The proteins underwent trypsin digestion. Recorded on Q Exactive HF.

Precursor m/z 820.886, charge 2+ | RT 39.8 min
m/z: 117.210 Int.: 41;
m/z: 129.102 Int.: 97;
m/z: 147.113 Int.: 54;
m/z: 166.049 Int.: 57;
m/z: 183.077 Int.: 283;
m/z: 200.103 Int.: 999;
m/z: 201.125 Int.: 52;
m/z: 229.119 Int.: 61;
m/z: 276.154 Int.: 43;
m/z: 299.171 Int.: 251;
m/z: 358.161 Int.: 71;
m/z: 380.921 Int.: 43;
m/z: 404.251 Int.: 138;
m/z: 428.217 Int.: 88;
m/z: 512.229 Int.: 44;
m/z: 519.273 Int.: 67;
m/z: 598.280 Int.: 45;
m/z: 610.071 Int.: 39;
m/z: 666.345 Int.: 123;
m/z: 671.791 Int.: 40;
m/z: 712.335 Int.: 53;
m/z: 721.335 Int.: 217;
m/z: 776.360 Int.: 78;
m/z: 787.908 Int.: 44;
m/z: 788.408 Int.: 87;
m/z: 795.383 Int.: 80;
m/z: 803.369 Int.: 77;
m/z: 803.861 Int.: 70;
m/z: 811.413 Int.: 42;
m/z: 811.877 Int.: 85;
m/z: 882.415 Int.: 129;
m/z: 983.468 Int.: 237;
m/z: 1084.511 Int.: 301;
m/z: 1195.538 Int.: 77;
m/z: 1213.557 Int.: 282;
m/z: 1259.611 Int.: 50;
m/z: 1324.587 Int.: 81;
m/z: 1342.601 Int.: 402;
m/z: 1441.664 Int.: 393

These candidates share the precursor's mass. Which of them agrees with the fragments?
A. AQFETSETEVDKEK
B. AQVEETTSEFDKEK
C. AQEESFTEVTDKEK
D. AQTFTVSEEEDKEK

AQVEETTSEFDKEK, candidate B. The counts of b and y ions that match are 7 for A, 17 for B, 7 for C and 7 for D.

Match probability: 99%
Interpreted peaks:
129.102 → y1-H2O
147.113 → y1
183.077 → b2-NH3
200.103 → b2
201.125 → VE-CO internal
229.119 → VE internal
276.154 → y2
299.171 → b3
358.161 → VEE internal
404.251 → y3
428.217 → b4
519.273 → y4
598.280 → y10-H2O²⁺
666.345 → y5
671.791 → y11²⁺
712.335 → y12-H2O²⁺
721.335 → y12²⁺
776.360 → y13-H2O²⁺
795.383 → y6
811.877 → precursor-H2O²⁺
882.415 → y7
983.468 → y8
1084.511 → y9
1195.538 → y10-H2O
1213.557 → y10
1324.587 → y11-H2O
1342.601 → y11
1441.664 → y12